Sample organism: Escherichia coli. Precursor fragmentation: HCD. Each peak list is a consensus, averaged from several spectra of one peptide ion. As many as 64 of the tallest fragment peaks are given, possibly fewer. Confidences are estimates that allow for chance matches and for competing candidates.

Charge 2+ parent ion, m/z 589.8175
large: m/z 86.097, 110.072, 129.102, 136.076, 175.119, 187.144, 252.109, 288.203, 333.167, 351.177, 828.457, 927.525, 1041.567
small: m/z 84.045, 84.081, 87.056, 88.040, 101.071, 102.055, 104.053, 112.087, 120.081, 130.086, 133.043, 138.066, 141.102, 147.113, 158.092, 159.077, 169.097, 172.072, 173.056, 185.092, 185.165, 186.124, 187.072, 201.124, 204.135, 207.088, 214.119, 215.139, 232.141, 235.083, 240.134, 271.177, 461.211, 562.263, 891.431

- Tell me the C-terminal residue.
  R, arginine.

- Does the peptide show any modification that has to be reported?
  No reportable modification.

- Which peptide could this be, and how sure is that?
  HNVPAAVSDLR, probability 0.99

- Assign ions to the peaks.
  86.10 [imm(L/I)] | 87.06 [imm(N)] | 88.04 [imm(D)] | 110.07 [imm(H)] | 112.09 [imm(R-NH3)] | 141.10 [int. PA-CO] | 158.09 [y1-NH3] | 169.10 [int. PA] | 175.12 [y1] | 186.12 [int. NV-CO] | 214.12 [int. NV] | 235.08 [b2-NH3] | 240.13 [int. PAA] | 252.11 [b2] | 271.18 [y2-NH3] | 288.20 [y2] | 333.17 [b3-H2O] | 351.18 [b3] | 828.46 [y8] | 891.43 [b9] | 927.53 [y9] | 1041.57 [y10]

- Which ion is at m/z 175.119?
  Peak m/z 175.119 -> y1: the last residue (R), charge 1+.

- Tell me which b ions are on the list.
  b2, b3 and b9.